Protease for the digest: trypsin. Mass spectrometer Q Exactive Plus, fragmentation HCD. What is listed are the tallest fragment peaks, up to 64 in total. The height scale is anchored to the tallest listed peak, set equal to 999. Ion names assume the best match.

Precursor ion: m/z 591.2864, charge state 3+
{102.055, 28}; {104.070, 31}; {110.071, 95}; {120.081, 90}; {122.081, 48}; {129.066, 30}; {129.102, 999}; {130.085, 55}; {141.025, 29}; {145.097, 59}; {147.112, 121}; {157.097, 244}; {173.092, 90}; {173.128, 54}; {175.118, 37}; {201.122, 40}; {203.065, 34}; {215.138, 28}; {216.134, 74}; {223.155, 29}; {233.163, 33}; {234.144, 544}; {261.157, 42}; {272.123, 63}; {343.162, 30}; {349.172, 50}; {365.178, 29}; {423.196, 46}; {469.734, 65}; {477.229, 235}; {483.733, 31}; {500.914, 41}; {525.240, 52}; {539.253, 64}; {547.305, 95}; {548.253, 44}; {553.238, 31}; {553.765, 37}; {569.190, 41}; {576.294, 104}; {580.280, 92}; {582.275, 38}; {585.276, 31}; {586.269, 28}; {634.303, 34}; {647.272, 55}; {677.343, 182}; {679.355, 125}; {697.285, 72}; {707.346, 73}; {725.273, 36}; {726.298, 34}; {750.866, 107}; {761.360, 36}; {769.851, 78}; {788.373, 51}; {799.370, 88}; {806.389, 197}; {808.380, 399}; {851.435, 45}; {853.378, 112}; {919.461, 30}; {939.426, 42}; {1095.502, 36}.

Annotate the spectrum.
y1 147.112, y2 234.144, y3 349.172, y5 477.229, y6 576.294, y7 677.343, y8 806.389, y9 919.461, y14 2+ 707.346, y15 2+ 750.866, y15 3+ 500.914, y16 2+ 808.380, b2 157.097, b3 272.123, b6 553.238, b8 725.273, b9 853.378, b10 2+ 483.733, b11 1095.502, b11 2+ 548.253, b16 2+ 769.851, y1-NH3 130.085, y2-H2O 216.134, y8-H2O 788.373, y16-H2O 2+ 799.370, b11-H2O 2+ 539.253, a2 129.102, a6 525.240, a8 697.285, prec-H2O 3+ 585.276, GA internal 129.066, TV-CO internal 173.128, TV internal 201.122, DS internal 203.065, VGAD internal 343.162, E immonium 102.055, H immonium 110.071

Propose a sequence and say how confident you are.
* GVDSGHGDKIETVGADSK | firm